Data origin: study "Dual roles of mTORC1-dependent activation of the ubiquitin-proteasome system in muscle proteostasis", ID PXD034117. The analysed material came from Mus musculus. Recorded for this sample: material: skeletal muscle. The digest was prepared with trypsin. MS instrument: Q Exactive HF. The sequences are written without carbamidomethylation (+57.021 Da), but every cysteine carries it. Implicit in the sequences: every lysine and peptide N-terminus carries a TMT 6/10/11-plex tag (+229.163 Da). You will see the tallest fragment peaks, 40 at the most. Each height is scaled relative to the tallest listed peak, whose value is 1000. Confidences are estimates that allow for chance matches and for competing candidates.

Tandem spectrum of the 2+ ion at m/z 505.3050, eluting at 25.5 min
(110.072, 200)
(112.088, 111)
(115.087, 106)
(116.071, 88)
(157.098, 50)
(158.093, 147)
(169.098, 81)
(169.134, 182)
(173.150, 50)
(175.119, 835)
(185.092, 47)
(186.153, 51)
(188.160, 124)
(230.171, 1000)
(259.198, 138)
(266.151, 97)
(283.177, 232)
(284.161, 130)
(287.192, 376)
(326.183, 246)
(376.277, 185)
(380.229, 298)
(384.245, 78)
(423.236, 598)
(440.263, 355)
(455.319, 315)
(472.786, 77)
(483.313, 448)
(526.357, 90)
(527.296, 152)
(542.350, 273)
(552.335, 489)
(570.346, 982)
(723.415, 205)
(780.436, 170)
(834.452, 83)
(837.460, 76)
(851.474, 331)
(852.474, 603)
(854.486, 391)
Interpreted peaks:
175.119 y1 +R
440.263 y4 +PPA
527.296 y5 +S
723.415 y7 +PV
287.192 b1 +G
384.245 b2 +P
483.313 b3 +V
570.346 b4 +S
158.093 y1-NH3
326.183 y3-NH3
423.236 y4-NH3
552.335 b4-H2O
259.198 a1
455.319 a3
542.350 a4
157.098 internal-SP-CO
169.098 internal-PA
185.092 internal-SP
266.151 internal-PPA
284.161 internal-PVS
112.088 imm R-NH3
230.171 whole tag
What it could be: {"GPVSPPAR": 0.98}
Mods: only the fixed ones | Precursor mass error: +3.5 ppm | Share of listed intensity explained: 68% | Backbone bonds with an ion: 5 of 7 | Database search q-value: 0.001 | Protein: Nascent polypeptide-associated complex subunit alpha, muscle-specific form (Naca, P70670)